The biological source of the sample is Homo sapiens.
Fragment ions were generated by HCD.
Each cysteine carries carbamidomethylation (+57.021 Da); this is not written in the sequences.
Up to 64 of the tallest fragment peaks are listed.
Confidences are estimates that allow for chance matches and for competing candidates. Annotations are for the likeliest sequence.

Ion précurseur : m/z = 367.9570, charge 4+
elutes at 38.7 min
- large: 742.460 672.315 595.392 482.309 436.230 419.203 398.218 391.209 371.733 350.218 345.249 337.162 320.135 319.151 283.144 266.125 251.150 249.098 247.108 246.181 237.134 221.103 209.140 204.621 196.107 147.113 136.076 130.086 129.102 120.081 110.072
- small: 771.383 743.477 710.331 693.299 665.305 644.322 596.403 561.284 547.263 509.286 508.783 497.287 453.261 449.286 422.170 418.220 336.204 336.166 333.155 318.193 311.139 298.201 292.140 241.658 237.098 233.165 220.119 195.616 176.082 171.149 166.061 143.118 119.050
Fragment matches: 147.113 is y1 +K, 246.181 is y2 +V, 345.249 is y3 +V, 482.309 is y4 +H, 241.658 is y4^2, 595.392 is y5 +L, 298.201 is y5^2, 742.460 is y6 +F, 371.733 is y6^2, 453.261 is y7^2 +Y, 266.125 is b2 +QH, 337.162 is b3 +A, 436.230 is b4 +V, 129.102 is y1-H2O, 130.086 is y1-NH3, 508.783 is y8-NH3^2, 249.098 is b2-NH3, 319.151 is b3-H2O, 320.135 is b3-NH3, 418.220 is b4-H2O, 419.203 is b4-NH3, 547.263 is b5-NH3, 710.331 is b6-NH3, 209.140 is internal HV-CO, 237.134 is internal HV, 251.150 is internal LH, 283.144 is internal YF-CO, 311.139 is internal YF, 336.204 is internal HVV, 350.218 is internal LHV, 398.218 is internal FLH, 449.286 is internal LHVV, 497.287 is internal FLHV, 561.284 is internal YFLH, 110.072 is imm H, 120.081 is imm F, 136.076 is imm Y, 509.286 is y8-NH3^2+i
Candidate: QHAVQYFLHVVK
Estimated probability: 0.99
Monoisotopic mass: 1467.7987 Da | Precursor mass error: +0.2 ppm | Matched intensity: 76% | Bonds covered: 10 of 11 | Source protein: Vacuolar protein sorting-associated protein 4B (VPS4B, O75351) | Residues: 35-46 | Measured neutral mass: 1467.799 Da | Stretches of unproven order: Q1-H2